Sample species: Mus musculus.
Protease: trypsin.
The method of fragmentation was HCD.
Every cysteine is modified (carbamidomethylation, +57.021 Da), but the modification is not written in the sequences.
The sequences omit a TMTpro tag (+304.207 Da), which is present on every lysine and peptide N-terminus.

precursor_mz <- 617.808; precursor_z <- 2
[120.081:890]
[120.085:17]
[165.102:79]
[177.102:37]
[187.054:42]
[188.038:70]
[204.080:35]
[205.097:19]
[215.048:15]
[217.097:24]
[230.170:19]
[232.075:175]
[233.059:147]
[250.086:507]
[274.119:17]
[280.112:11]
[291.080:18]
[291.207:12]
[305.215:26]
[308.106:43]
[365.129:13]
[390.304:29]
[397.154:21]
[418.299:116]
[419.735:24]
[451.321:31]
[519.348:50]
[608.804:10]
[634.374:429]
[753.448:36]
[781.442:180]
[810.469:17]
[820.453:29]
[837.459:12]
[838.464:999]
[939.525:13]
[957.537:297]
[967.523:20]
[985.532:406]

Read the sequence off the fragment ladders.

From precursor m/z 617.808 and charge 2+, the neutral mass comes to 1233.601 Da.

Beginning at a proton (1.007), read the b ions from the N-terminus:
b1 418.299: +417.292 = L/I with the terminal +304.21
b2 519.348: +101.049 = T
b3 634.374: +115.026 = D
b4 781.442: +147.068 = F
b5 838.464: +57.022 = G
b6 985.532: +147.068 = F
What remains between the final b ion and the whole peptide (MH+, less water)? 231.07 = tentatively A + C(+57.02), order unknown

So far the sequence reads LTDFGF[231.07 Da], with masses in place of the unread parts. L = Leu or Ile.

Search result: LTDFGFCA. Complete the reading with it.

Gap 231.07 -> C(cam)A (231.068)
Whole peptide: calculated 1233.602 Da, measured 1233.601.

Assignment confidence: 0.99
Matched peaks:
838.46: b5
120.08: imm F
250.09: y2
634.37: b3
985.53: b6
957.54: a6
781.44: b4
232.08: y2-H2O
418.30: b1
519.35: b2
308.11: internal-FC
177.10: internal-FG-CO
753.45: a4
390.30: a1
820.45: b5-H2O
305.22: whole tag
397.15: y3
967.52: b6-H2O
205.10: internal-FG
810.47: a5
365.13: internal-GFC
280.11: internal-FC-CO
608.80: parent-H2O^2